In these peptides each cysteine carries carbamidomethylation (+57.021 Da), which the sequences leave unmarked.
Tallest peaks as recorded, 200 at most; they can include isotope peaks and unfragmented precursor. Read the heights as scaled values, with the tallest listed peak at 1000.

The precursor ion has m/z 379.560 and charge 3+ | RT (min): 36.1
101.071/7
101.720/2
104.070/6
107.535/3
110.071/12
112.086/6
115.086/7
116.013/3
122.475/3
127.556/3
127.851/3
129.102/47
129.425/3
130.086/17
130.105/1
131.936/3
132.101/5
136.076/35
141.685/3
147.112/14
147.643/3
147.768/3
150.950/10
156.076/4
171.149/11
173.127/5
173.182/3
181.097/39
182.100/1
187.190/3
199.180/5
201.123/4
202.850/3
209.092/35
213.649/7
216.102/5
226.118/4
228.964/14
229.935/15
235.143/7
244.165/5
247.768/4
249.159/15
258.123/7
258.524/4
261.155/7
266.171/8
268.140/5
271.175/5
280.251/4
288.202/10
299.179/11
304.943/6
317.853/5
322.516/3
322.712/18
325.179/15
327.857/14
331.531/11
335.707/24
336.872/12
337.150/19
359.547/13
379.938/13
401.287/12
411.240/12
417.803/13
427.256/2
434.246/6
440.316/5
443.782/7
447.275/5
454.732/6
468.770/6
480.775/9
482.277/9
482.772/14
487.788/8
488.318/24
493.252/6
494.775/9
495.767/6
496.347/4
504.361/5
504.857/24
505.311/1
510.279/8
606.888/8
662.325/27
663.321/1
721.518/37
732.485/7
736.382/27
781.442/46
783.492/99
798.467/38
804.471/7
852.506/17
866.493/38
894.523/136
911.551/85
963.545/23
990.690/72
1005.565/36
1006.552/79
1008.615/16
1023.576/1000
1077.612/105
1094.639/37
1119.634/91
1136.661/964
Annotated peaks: y1 +L at 132.10, y2 +R at 288.20, y3 +L at 401.29, y4 +S at 488.32, y5^2 +R at 322.71, b2 +[Gln->pyro-Glu]-QP at 209.09, b3 +Q at 337.15, b4 +R at 493.25, b5^2 +R at 325.18, b6 +S at 736.38, b8 +LR at 1005.57, y2-NH3 at 271.18, y6-NH3 at 783.49, y7-NH3 at 911.55, b8-NH3^2 at 494.78, a2 at 181.10, p at 1136.66, immonium Q at 101.07, immonium R-NH3 at 112.09, a2+i at 182.10
Match: [Gln->pyro-Glu]-QPQRRSLRL (very likely, 90%)
PTMs: cyclisation to pyroglutamate on the N-terminus | Theoretical neutral mass: 1135.6574 Da | Share of listed intensity explained: 37% | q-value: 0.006 | Protein match: Targeting protein for Xklp2 (TPX2, Q9ULW0) | Species: Homo sapiens | Precursor neutral mass: 1135.658 Da

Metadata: The sample was obtained from Homo sapiens. A protease was not used on the sample before the peptides were measured. The peptides were measured on Orbitrap Fusion Lumos.